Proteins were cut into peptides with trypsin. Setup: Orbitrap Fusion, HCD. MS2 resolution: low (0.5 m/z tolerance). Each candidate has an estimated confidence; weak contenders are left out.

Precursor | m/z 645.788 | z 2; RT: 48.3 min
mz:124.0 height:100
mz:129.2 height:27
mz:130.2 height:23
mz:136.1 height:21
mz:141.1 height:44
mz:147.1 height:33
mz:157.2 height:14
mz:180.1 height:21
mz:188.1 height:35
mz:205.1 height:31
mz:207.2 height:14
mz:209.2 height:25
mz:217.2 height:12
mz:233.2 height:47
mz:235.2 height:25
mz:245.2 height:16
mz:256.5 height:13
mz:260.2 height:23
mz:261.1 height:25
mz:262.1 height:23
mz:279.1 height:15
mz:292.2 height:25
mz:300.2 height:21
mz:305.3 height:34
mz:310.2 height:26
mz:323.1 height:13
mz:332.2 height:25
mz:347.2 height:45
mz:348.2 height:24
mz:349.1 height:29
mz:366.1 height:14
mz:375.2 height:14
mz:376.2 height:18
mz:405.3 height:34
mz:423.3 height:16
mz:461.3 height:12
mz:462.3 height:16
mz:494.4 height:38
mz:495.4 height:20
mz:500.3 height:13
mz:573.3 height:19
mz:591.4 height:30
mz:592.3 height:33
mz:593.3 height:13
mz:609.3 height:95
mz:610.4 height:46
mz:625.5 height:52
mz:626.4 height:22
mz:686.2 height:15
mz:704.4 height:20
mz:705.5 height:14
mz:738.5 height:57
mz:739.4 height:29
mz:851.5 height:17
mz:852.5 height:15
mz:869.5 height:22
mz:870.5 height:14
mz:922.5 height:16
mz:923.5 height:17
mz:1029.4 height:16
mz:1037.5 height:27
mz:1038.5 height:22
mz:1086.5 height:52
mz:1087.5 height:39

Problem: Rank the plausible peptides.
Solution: GM[Oxidation]GC[Carbamidomethyl]MLMFSLK
P(correct): 99%
Other contenders: none

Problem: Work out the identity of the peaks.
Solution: 738.5 -> y6+, 625.5 -> y5+, 1086.5 -> y9+, 347.2 -> y3+, 1087.5 -> y9+ isotope, 494.4 -> y4+, 147.1 -> y1+, 205.1 -> b2+, 739.4 -> y6+ isotope, 129.2 -> y1-H2O+, 260.2 -> y2+, 262.1 -> b3+, 626.4 -> y5+ isotope, 869.5 -> y7+, 851.5 -> y7-H2O+, 1029.4 -> y8+, 870.5 -> y7+ isotope

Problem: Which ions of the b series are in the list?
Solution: b2 and b3.

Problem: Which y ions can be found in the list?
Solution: y1, y2, y3, y4, y5, y6, y7, y8 and y9.

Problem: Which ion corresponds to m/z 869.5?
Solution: Peak at m/z 869.5, assigned y7+: the last 7 residues (MLMFSLK), charge 1+.

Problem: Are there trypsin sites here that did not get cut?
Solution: The peptide contains none.